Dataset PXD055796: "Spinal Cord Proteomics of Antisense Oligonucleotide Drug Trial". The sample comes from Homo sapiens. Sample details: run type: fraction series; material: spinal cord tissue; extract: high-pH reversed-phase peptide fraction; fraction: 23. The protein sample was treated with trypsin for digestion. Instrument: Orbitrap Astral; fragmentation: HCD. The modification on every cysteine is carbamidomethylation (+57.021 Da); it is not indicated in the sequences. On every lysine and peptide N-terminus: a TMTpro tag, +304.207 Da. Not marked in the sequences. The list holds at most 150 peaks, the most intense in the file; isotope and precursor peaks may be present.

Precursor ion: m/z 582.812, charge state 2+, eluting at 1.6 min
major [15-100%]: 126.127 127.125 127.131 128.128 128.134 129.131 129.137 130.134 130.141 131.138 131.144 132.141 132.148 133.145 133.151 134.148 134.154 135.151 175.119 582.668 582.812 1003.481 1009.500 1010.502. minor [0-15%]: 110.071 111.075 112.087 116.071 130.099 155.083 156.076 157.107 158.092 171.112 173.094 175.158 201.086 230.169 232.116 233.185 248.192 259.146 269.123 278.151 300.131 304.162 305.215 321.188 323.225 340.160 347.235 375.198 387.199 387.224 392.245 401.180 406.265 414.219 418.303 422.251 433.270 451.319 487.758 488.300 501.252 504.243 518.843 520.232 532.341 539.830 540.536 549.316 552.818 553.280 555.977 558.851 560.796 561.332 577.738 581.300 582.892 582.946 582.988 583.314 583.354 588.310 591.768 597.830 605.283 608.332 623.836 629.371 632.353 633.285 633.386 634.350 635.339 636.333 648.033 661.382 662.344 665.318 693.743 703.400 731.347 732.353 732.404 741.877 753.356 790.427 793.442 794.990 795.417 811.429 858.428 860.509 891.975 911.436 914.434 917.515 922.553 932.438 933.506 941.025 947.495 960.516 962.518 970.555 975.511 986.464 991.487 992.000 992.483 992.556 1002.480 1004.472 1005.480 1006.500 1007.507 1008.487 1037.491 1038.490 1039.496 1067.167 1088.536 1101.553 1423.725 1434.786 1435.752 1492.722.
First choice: QVEEAER
Chance of being right: 99%
Not ruled out: none
Elemental formula: C42[13C]7H82N12[15N]2O18
Theoretical neutral mass: 1163.6107 Da
Matched intensity: 61%
Backbone bonds with an ion: 6 of 6
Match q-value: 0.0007
Organism: Homo sapiens
Neutral mass: 1163.609 Da
Labelled peaks:
mz,ion
112.087,immonium R-NH3
126.127,tag reporter
127.125,tag reporter
127.131,tag reporter
128.128,tag reporter
128.134,tag reporter
129.131,tag reporter
129.137,tag reporter
130.134,tag reporter
130.141,tag reporter
131.138,tag reporter
131.144,tag reporter
132.141,tag reporter
132.148,tag reporter
133.145,tag reporter
133.151,tag reporter
134.148,tag reporter
134.154,tag reporter
135.151,tag reporter
157.107,y1-H2O
158.092,y1-NH3
175.119,y1
304.162,y2
305.215,cleaved tag
375.198,y3
433.270,b1
504.243,y4
532.341,b2
582.812,parent²⁺
633.285,y5
633.386,a3
661.382,b3
732.353,y6
790.427,b4